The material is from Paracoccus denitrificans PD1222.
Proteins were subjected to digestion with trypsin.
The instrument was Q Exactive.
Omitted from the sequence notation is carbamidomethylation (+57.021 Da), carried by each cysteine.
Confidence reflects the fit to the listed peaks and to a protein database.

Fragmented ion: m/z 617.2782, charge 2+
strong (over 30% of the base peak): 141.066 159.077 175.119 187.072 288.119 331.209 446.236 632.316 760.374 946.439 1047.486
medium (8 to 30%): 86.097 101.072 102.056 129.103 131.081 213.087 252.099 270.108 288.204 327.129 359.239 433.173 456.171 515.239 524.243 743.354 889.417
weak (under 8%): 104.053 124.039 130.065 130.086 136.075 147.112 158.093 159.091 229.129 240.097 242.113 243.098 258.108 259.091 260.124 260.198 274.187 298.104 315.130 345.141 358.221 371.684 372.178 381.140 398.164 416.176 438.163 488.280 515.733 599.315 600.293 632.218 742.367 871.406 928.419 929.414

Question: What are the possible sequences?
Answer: {"GETGEQWDGVR": "99%"}

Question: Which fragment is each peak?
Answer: 175.119 y1, 274.187 y2, 331.209 y3, 446.236 y4, 632.316 y5, 760.374 y6, 889.417 y7, 946.439 y8, 1047.486 y9, 524.243 y9²⁺, 187.072 b2, 288.119 b3, 345.141 b4, 158.093 y1-NH3, 742.367 y6-H2O, 743.354 y6-NH3, 371.684 y6-H2O²⁺, 372.178 y6-NH3²⁺, 871.406 y7-H2O, 928.419 y8-H2O, 929.414 y8-NH3, 515.239 y9-H2O²⁺, 515.733 y9-NH3²⁺, 270.108 b3-H2O, 327.129 b4-H2O, 456.171 b5-H2O, 159.077 a2, 260.124 a3, 240.097 internal-EQ-H2O, 258.108 internal-EQ, 315.130 internal-GEQ, 416.176 internal-TGEQ, 101.072 immonium Q, 102.056 immonium E, 159.091 immonium W

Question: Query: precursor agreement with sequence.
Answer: Since the calculated m/z is 617.2784, the error works out to -0.3 ppm.

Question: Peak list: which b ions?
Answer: b2, b3 and b4.

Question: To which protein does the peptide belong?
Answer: EVE domain-containing protein (Pden_2001, A1B3J9), residues 22 to 32.